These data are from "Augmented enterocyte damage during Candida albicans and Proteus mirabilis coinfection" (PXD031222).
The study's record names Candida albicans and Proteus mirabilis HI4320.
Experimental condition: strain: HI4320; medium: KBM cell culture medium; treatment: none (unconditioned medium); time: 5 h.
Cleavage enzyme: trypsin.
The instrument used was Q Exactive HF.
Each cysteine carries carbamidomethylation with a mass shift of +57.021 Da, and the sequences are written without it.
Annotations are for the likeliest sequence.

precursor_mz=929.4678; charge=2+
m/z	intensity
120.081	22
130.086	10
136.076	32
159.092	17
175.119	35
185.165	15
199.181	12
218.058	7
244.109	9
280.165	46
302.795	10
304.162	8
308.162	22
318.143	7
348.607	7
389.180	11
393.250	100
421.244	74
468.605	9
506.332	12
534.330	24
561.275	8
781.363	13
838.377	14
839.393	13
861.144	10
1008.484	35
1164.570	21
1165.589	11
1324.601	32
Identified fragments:
ion	m/z
imm(Y)	136.076
imm(W)	159.092
y1	175.119
int. CG	218.058
a3	280.165
y2	304.162
b3	308.162
a4	393.250
b4	421.244
a5	506.332
b5	534.330
y4	561.275
y6	781.363
y7	838.377
y9	1008.484
y11	1164.570
y12	1324.601
Call: (-17.03)-QPVLICGVGLGGYWAER [very high]
Modified residues: cyclisation to pyroglutamate on the N-terminus
Elemental formula: C85H128N22O23S
Calculated monoisotopic mass: 1856.9243 Da
Error: -1.8 ppm
Matched intensity: 77%
Backbone bonds with an ion: 10 of 16
Protein match: UPF0227 protein PMI0874 (PMI0874, B4EVE8)
Position in protein: 59-75
Protein's organism: Proteus mirabilis
Stretches of unproven order: Q1-V3, G7-V8, G9-L10, G12-Y13, W14-A15